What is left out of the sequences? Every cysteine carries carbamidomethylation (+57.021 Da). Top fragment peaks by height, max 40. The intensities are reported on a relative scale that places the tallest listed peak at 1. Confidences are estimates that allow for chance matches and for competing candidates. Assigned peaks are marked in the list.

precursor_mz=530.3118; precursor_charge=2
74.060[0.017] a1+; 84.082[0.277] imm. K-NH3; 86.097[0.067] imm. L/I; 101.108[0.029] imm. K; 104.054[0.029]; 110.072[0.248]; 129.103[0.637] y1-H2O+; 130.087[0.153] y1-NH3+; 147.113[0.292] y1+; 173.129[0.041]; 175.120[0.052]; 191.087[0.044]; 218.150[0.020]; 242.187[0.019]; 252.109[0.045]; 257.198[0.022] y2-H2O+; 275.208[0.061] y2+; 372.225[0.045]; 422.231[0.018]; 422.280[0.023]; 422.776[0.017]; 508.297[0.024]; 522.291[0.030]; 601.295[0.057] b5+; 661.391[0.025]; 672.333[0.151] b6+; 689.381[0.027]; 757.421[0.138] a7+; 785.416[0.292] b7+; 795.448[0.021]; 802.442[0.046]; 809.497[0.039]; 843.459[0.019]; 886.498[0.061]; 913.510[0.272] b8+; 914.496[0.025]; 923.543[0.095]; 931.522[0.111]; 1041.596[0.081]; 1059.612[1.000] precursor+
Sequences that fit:
#1 TDRVEALKK (99%)
Molecular formula: C45H82N14O15 | Calculated monoisotopic mass: 1058.6084 Da | Mass error: +0.6 ppm | Explained intensity: 74% | Backbone bonds with an ion: 4 of 8 | Protein match: S-adenosylmethionine synthase (metK, A0ABY3ZBU8) | Protein's organism: Streptomyces rimosus | Measured neutral mass: 1058.609 Da | Stretches of unproven order: T1-E5

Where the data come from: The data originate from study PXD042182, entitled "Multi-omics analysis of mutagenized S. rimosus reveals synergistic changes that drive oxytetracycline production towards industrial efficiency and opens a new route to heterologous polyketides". Taxonomy: Streptomyces rimosus subsp. rimosus. Experimental condition: material: cells. The enzyme used for digestion was trypsin. Acquired on Q Exactive HF. Fragments with a clear isotope pattern were recalculated as singly charged ions.